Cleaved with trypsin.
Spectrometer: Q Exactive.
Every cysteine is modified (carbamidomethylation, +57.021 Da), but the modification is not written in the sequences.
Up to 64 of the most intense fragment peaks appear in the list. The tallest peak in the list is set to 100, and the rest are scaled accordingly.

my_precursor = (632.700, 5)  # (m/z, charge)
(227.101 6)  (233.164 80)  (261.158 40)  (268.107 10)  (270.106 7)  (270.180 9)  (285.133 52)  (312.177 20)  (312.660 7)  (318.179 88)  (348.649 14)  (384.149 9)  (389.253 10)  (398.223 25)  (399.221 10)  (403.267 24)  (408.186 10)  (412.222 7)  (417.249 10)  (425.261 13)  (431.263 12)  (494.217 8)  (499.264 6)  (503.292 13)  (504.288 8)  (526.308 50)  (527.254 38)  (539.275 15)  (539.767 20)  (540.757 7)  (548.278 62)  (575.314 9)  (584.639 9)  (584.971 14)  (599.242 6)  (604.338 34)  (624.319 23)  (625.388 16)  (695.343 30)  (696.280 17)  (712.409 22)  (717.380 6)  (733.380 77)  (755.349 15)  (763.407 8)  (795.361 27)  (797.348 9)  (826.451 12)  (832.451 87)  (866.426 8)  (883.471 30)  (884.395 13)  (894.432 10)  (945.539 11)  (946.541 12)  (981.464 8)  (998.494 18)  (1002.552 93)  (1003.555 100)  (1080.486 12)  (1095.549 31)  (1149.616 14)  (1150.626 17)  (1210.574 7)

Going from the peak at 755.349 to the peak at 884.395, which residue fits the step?
The interval measures 129.046 and matches glutamate (E), residue mass 129.043.

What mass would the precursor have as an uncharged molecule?
Result 3158.464 Da; calc: (m/z − 1.00728) × 5.

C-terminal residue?
R, that is, arginine.

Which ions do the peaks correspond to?
ion	m/z
y2	312.177
y3	425.261
y4	526.308
y6	712.409
y7	826.451
y8	883.471
y9	998.494
y10	1095.549
y10^2	548.278
y11	1210.574
b2	285.133
b4	527.254
b5^2	312.660
b6	755.349
b7	884.395
y9-NH3	981.464
y10-H2O^2	539.275
y10-NH3^2	539.767
a4	499.264
PDG internal	270.106
AVV internal	270.180
PDGN internal	384.149
PVCH internal	494.217

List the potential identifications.
1. FHLEPMETPVCHMAVVADPDGNSVTIHR, near certain
Likely also present: IFGLVETSLQR (2+), giving b2 261.158, b3 318.179, b4 431.263, y4 503.292, y5 604.338, y6 733.380, y7 832.451, y8 945.539, y9 1002.552, y10 1149.616